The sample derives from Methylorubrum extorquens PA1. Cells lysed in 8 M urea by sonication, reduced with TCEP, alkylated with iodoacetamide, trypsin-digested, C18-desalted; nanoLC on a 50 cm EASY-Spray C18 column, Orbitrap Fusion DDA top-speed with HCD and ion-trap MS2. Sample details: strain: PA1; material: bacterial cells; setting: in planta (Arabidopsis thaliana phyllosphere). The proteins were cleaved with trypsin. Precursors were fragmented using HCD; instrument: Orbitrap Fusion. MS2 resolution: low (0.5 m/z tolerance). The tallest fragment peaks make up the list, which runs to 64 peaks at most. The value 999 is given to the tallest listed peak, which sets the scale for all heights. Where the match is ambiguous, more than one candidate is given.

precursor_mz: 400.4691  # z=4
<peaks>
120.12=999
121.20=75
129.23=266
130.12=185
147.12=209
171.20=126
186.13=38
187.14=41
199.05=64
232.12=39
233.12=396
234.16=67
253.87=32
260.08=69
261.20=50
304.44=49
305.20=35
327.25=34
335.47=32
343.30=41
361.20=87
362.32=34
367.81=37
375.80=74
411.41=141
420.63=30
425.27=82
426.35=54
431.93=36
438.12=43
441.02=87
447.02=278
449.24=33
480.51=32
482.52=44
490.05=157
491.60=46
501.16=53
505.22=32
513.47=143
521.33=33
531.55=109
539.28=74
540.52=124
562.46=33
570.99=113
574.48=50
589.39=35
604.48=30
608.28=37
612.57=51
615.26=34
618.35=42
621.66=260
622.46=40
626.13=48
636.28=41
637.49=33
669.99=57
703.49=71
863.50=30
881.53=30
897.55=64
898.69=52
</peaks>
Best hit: FLPTDKGHNVETIK (almost certain, 99%)
Modified residues: none
Calculated monoisotopic mass: 1597.8464 Da
Matched intensity: 55%
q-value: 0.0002
Stretches of unproven order: F1-L2, G7-H8
Identified fragments:
120.12	imm F
129.23	y1-H2O
147.12	y1
233.12	a2
260.08	y2
361.20	y3
447.02	y12+++
490.05	y4
513.47	y9++
570.99	y10++
589.39	y5
621.66	y11++
669.99	y12++
703.49	y6
897.55	y8